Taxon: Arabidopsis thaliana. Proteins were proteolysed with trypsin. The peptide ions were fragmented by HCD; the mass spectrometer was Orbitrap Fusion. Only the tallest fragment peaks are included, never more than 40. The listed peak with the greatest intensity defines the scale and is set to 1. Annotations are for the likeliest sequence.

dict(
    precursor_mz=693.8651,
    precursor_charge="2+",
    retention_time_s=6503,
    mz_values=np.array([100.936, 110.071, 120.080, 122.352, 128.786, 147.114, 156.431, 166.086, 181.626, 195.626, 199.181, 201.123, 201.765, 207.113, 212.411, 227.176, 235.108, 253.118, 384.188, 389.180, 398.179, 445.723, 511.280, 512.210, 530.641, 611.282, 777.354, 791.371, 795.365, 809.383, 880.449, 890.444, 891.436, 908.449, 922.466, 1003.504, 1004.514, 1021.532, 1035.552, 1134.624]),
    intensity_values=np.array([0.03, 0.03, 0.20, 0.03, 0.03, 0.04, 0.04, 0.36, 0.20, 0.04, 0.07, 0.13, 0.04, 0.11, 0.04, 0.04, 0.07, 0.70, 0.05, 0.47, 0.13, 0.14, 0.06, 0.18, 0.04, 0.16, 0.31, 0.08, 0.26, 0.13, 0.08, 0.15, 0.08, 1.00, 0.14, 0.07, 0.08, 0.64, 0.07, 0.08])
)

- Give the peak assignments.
  166.086 is y1+; 253.118 is y2+; 611.282 is b6+; 795.365 is b8+; 908.449 is b9+; 1021.532 is b10+; 1134.624 is b11+; 235.108 is y2-H2O+; 777.354 is b8-H2O+; 890.444 is b9-H2O+; 891.436 is b9-NH3+; 1004.514 is b10-NH3+; 880.449 is a9+; 199.181 is int. IL-CO; 201.123 is int. SI; 227.176 is int. IL; 512.210 is int. PGNEN; 120.080 is immonium F

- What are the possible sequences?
  - VPGNENPSILISF (99%)

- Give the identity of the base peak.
  The identity of the m/z 908.449 peak is b9+: the first 9 residues (VPGNENPSI), charge 1+.